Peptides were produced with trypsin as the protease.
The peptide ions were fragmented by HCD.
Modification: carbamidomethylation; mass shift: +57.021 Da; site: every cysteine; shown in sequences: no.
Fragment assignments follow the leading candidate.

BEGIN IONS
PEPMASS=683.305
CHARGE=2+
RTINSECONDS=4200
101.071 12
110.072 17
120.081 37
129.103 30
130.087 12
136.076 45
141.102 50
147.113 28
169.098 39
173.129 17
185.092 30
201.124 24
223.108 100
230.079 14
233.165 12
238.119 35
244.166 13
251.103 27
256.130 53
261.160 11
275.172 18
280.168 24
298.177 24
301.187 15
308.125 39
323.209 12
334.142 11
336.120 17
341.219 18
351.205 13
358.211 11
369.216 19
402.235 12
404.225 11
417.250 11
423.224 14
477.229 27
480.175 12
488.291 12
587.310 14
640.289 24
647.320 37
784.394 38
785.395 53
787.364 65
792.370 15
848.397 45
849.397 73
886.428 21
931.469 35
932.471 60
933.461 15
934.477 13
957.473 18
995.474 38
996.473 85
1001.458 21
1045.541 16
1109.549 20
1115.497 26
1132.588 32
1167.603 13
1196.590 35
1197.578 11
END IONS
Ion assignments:
ion	m/z
y1 +K	147.113
y3 +GA	275.172
y5 +SD	477.229
y6 +Y	640.289
y7 +F	787.364
y8 +V	886.428
y9 +D	1001.458
y10 +N	1115.497
b2 +SY	251.103
b4 +ND	480.175
y1-H2O	129.103
y1-NH3	130.087
y2-NH3	201.124
a2	223.108
Imm-F	120.081
Imm-Y	136.076
Peptide: SYNDVFYSDGAK
Confidence in the match: 99%
Molecular formula: C61H84N14O22; Backbone bonds with an ion: 8 of 11; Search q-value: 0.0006; Precursor neutral mass: 1364.595 Da